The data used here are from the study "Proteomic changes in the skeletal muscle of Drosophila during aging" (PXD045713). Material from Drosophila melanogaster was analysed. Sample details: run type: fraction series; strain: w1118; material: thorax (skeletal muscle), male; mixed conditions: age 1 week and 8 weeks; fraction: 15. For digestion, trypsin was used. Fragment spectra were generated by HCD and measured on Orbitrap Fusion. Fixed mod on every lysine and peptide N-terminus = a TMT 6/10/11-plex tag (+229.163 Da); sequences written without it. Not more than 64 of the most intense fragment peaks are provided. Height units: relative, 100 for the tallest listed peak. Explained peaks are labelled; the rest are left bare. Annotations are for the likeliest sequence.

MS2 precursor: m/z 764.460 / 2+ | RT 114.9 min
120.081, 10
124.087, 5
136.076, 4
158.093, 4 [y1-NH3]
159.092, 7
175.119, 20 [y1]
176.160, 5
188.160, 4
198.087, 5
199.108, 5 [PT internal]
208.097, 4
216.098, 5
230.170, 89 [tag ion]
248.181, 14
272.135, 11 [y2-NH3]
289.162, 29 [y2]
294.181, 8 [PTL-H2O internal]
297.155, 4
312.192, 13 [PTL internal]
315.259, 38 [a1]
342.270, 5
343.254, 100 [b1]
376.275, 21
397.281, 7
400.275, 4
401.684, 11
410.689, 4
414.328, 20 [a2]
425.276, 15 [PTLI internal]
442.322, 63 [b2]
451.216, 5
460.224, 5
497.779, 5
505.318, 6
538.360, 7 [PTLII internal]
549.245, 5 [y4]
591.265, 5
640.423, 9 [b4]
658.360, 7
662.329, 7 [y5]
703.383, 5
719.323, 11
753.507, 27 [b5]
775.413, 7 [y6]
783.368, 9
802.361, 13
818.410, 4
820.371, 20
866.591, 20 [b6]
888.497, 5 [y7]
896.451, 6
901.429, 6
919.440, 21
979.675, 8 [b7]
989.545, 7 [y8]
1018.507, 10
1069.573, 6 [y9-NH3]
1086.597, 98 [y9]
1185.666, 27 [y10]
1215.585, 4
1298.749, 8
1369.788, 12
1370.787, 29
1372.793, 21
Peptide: LVPTLIIMENR
Confidence: confident
Modifications: only the fixed ones
Monoisotopic mass: 1526.9057 Da
Bonds covered: 9 of 10
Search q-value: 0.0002
Stretches of unproven order: M8-E9